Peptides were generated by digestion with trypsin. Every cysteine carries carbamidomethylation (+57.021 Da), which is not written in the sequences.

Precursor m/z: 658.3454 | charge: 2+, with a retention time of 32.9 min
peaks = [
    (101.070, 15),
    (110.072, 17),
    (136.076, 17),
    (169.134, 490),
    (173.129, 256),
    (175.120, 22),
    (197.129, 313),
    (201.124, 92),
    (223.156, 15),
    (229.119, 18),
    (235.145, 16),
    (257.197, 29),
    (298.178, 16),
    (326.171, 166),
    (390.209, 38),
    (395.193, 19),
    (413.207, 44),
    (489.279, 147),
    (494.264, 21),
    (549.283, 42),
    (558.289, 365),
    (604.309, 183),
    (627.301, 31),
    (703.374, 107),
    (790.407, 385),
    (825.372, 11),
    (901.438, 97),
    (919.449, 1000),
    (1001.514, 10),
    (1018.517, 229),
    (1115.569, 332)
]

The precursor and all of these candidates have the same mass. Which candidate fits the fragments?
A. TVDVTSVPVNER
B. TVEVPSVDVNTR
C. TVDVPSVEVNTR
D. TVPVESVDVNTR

D, i.e. TVPVESVDVNTR. Matches (b and y ions) = 4 for A, 9 for B, 6 for C and 12 for D.

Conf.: confident, 99%
Ions assigned: 169.134 VP-CO internal | 173.129 a2 | 175.120 y1 | 197.129 VP internal | 201.124 b2 | 229.119 VE internal | 298.178 b3 | 326.171 PVE internal | 390.209 y3 | 413.207 PVES internal | 489.279 y4 | 549.283 y10-H2O++ | 558.289 y10++ | 604.309 y5 | 627.301 PVESVD internal | 703.374 y6 | 790.407 y7 | 901.438 y8-H2O | 919.449 y8 | 1018.517 y9 | 1115.569 y10